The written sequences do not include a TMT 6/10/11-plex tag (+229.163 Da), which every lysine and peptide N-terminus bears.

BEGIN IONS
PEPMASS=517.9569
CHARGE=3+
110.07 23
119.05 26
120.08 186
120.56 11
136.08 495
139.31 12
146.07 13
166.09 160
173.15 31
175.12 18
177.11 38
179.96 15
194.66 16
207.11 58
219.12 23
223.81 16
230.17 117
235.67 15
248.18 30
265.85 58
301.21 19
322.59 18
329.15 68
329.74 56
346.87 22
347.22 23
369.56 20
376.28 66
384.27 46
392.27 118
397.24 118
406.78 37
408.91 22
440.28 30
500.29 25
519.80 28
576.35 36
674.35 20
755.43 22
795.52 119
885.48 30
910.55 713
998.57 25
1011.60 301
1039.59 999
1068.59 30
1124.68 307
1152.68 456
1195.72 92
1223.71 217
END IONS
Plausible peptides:
1) AKHDELAYF, probability 0.99
Mods: only the fixed ones | Monoisotopic mass: 1550.8499 Da | Share of listed intensity explained: 80% | Bond coverage: 8 of 8 | Organism: Canis lupus | Order not fixed by the main ion series: none
Fragment ions: 110.07 = immonium H, 120.08 = immonium F, 136.08 = immonium Y, 166.09 = y1, 230.17 = cleaved tag, 301.21 = b1, 329.15 = y2, 329.74 = b2^2, 795.52 = b3, 910.55 = b4, 1011.60 = a5, 1039.59 = b5, 1124.68 = a6, 1152.68 = b6, 1195.72 = a7, 1223.71 = b7

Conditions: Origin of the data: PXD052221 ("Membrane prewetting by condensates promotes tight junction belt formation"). This sample is of Canis lupus familiaris origin. Recorded for this sample: strain: MDCK-II. Protease: trypsin. MS/MS acquired on Orbitrap Fusion Lumos.